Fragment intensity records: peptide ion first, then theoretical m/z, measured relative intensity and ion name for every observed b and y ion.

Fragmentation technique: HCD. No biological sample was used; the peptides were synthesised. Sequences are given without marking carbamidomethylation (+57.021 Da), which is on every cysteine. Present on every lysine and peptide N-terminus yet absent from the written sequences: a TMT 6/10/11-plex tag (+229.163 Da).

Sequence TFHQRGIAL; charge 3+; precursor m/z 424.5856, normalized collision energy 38
[132.1019] 63 y1
[203.1390] 18 y2
[308.1762] 9 b3++
[331.2179] 61 b1
[372.2055] 12 b4++
[397.7352] 2 y7++
[450.2561] 47 b5++
[478.2863] 80 b2
[478.7668] 100 b6++
[529.3456] 8 y5
[535.3088] 45 b7++
[570.8274] 12 b8++
[615.3452] 21 b3
[657.4042] 21 y6
[743.4038] 6 b4
[794.4631] 3 y7
[941.5316] 1 y8
[956.5264] 5 b6

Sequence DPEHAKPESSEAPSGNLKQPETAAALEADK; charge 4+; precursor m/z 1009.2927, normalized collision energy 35
[345.1971] 100 b1
[346.1948] 9 y4++
[376.2757] 91 y1
[491.3027] 9 y2
[562.3398] 36 y3
[568.8268] 100 b6++
[571.2925] 18 b3
[681.8745] 27 b8++
[691.3824] 27 y4
[708.3514] 18 b4
[725.3906] 9 b9++
[779.3885] 18 b5
[804.4664] 27 y5
[833.4279] 36 b11++
[854.7971] 36 b18+++
[868.9464] 64 b12++
[875.5035] 27 y6
[897.4833] 55 b19+++
[915.5223] 9 y13++
[946.5406] 18 y7
[972.8484] 9 b21+++
[1017.5778] 18 y8
[1046.5210] 9 b16++
[1053.8890] 18 b24+++
[1077.5681] 18 b25+++
[1118.6255] 18 y9
[1136.6465] 9 b6
[1149.6389] 36 y18++
[1185.1575] 18 y19++
[1220.2983] 18 b29+++
[1230.6578] 27 y29+++
[1281.6920] 18 b18++
[1336.7108] 18 y22++
[1344.7208] 73 y11
[1345.7213] 55 b19++
[1449.7738] 18 b9
[1472.7794] 9 y12

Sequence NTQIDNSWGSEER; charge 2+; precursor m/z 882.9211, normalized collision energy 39
[175.1190] 73 y1
[304.1616] 53 y2
[344.2131] 57 b1
[433.2041] 4 y3
[445.2608] 37 b2
[520.2361] 6 y4
[573.3194] 65 b3
[577.2576] 15 y5
[686.4034] 18 b4
[763.3369] 14 y6
[801.4304] 62 b5
[850.3690] 13 y7
[915.4733] 25 b6
[964.4119] 100 y8
[1002.5054] 20 b7
[1079.4388] 19 y9
[1188.5847] 4 b8
[1192.5229] 18 y10
[1320.5815] 11 y11
[1421.6292] 15 y12

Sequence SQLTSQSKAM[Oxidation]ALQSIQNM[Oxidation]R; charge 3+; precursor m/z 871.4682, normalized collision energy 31
[175.1190] 64 y1
[317.2022] 36 b1
[322.1544] 7 y2
[436.1973] 14 y3
[445.2608] 36 b2
[558.3448] 43 b3
[564.2559] 21 y4
[659.3926] 43 b4
[659.8902] 100 b8++
[677.3399] 14 y5
[695.4088] 100 b9++
[746.4246] 21 b5
[764.3719] 36 y6
[768.9265] 43 b10++
[804.4450] 64 b11++
[826.4447] 71 y12++
[860.9870] 71 b12++
[874.4832] 29 b6
[892.4305] 43 y7
[925.0163] 71 b13++
[961.5152] 14 b7
[968.5323] 50 b14++
[977.5060] 14 y15++
[1005.5146] 29 y8
[1025.0743] 43 b15++
[1028.0299] 21 y16++
[1076.5518] 29 y9
[1084.5719] 29 y17++
[1089.1036] 36 b16++
[1146.1251] 29 b17++
[1148.6012] 21 y18++
[1219.6428] 36 b18++

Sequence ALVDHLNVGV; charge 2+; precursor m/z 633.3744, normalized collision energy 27
[274.1761] 2 y3
[383.2265] 16 b5++
[388.2191] 4 y4
[439.7685] 17 b6++
[496.7899] 100 b7++
[501.3031] 2 y5
[513.3598] 1 b3
[546.3242] 75 b8++
[574.8349] 29 b9++
[628.3867] 8 b4
[638.3621] 1 y6
[765.4457] 9 b5
[878.5297] 8 b6

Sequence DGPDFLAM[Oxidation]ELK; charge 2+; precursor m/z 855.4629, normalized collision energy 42
[345.1971] 58 b1
[376.2757] 45 y1
[402.2186] 21 b2
[489.3598] 31 y2
[499.2714] 5 b3
[614.2983] 100 b4
[618.4024] 15 y3
[761.3668] 34 b5
[874.4508] 23 b6
[945.4879] 16 b7

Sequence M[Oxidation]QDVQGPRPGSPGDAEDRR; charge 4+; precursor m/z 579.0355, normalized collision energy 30
[166.1137] 79 y2++
[175.1190] 6 y1
[223.6271] 21 y3++
[288.1484] 1 y4++
[323.6670] 100 y5++
[331.2201] 3 y2
[377.2056] 1 b1
[381.1805] 3 y6++
[386.1829] 1 y11+++
[446.2470] 1 y3
[458.2176] 2 y8++
[470.5675] 1 y13+++
[489.5747] 1 y14+++
[505.2642] 1 b2
[532.2609] 1 y15+++
[565.2837] 60 y16+++
[575.2896] 11 y4
[603.6260] 1 y17+++
[620.2911] 19 b3
[646.3267] 6 y5
[699.8535] 7 b11++
[713.6744] 5 b18+++
[719.3596] 11 b4
[733.8584] 1 y14++
[776.8906] 2 b13++
[797.8877] 2 y15++
[834.4041] 42 b14++
[847.4181] 2 b5
[869.9226] 2 b15++
[904.4396] 1 b6
[934.4439] 7 b16++
[991.9574] 27 b17++

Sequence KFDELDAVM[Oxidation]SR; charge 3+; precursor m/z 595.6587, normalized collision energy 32
[175.1190] 7 y1
[262.1510] 3 y2
[294.2177] 6 b1++
[367.7519] 4 b2++
[409.1864] 1 y3
[425.2654] 71 b3++
[489.7867] 24 b4++
[508.2548] 2 y4
[546.3287] 10 b5++
[579.2919] 20 y5
[587.4281] 1 b1
[603.8422] 100 b6++
[639.3607] 52 b7++
[688.8950] 38 b8++
[694.3188] 6 y6
[762.4127] 11 b9++
[805.9286] 8 b10++
[807.4029] 6 y7
[936.4455] 14 y8
[1198.5409] 2 y10
[1277.7142] 1 b7

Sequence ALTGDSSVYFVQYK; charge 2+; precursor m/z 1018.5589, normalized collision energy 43
[301.2073] 100 b1
[376.2757] 48 y1
[414.2914] 42 b2
[515.3391] 19 b3
[539.3391] 30 y2
[572.3605] 7 b4
[667.3976] 18 y3
[687.3875] 50 b5
[766.4661] 9 y4
[774.4195] 16 b6
[861.4515] 41 b7
[913.5345] 7 y5
[960.5200] 22 b8
[1076.5978] 4 y6
[1123.5833] 14 b9
[1270.6517] 4 b10
[1369.7201] 2 b11